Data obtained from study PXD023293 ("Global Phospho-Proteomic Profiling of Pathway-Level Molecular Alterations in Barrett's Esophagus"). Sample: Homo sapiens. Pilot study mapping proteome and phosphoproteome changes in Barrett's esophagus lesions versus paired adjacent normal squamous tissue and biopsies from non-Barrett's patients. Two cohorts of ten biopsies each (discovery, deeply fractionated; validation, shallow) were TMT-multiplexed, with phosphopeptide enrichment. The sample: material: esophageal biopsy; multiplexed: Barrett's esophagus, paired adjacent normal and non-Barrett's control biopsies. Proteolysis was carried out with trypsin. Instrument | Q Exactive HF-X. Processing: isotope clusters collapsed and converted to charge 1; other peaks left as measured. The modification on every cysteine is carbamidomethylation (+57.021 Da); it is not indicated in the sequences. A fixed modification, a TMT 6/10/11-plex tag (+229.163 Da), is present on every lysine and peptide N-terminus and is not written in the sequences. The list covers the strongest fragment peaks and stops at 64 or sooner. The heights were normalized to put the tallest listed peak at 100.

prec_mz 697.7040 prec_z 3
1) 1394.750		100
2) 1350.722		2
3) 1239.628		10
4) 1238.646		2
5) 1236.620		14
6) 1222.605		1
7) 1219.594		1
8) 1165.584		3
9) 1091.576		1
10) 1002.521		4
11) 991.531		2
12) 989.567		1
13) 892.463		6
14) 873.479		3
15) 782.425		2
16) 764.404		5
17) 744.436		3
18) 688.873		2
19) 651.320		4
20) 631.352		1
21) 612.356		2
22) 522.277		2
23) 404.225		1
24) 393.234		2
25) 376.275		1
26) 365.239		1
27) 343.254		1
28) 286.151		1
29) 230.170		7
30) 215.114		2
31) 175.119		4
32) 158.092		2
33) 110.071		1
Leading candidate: M[+15.9949]VQVHELSCEGISK
Probability: 60%
Alternative assignments: none close
Measured neutral mass: 2090.090 Da
Fragment ions:
  110.071 imm H
  230.170 whole tag
  376.275 y1
  744.436 y5-H2O